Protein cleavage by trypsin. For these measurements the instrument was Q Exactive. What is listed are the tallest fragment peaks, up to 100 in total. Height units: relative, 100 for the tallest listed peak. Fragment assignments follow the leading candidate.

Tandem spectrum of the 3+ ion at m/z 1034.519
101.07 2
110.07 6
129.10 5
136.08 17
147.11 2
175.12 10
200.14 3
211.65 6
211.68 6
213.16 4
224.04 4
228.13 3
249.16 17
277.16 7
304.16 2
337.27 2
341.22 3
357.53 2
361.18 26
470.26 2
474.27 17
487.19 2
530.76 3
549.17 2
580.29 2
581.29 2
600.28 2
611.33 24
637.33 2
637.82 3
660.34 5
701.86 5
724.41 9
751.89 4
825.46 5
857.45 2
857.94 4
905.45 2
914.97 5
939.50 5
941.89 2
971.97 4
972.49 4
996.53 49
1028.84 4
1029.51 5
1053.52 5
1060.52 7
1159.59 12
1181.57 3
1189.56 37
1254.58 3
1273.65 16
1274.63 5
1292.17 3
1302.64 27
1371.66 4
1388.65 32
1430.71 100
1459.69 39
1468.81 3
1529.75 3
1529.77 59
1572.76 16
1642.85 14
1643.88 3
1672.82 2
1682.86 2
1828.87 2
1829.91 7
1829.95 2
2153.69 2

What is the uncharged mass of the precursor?
Multiplying (m/z − 1.00728) by 3 gives a neutral mass of 3100.535 Da.

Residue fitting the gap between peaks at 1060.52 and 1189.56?
The gap comes to 129.04. The residue that fits is glutamate (E), residue mass 129.04.

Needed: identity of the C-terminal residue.
Arginine, symbol R.

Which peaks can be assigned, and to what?
101.07 = Q immonium, 110.07 = H immonium, 136.08 = Y immonium, 175.12 = y1, 200.14 = internal-QV-28, 213.16 = internal-VL, 228.13 = internal-QV, 249.16 = a2, 277.16 = b2, 304.16 = y2, 341.22 = internal-IQV, 361.18 = y3, 470.26 = y8(2+), 474.27 = y4, 530.76 = b8(2+), 580.29 = y10(2+), 611.33 = y5, 637.33 = y11(2+), 724.41 = y6, 825.46 = y7, 857.45 = b14(2+), 914.97 = b15(2+), 939.50 = y8, 971.97 = b16(2+), 996.53 = y9, 1028.84 = parent-17(3+), 1053.52 = b17(2+), 1060.52 = b8, 1159.59 = y10, 1189.56 = b9, 1273.65 = y11, 1302.64 = b10, 1388.65 = y12, 1430.71 = b11, 1459.69 = y13, 1529.77 = b12, 1572.76 = y14, 1642.85 = b13

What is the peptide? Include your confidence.
YIEDFRHVEIQVLADNYGNTIHLGER
Reliability: very strong

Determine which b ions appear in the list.
b2, b8, b9, b10, b11, b12, b13, b14, b15, b16 and b17.

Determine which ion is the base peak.
The peak at m/z 1430.71 is the ion b11, which here means the first 11 residues (YIEDFRHVEIQ), charge 1+.

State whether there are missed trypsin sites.
The missed-cleavage count is 1, with no cut after R6.

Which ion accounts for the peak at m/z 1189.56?
m/z 1189.56 represents b9, namely the first 9 residues (YIEDFRHVE), charge 1+.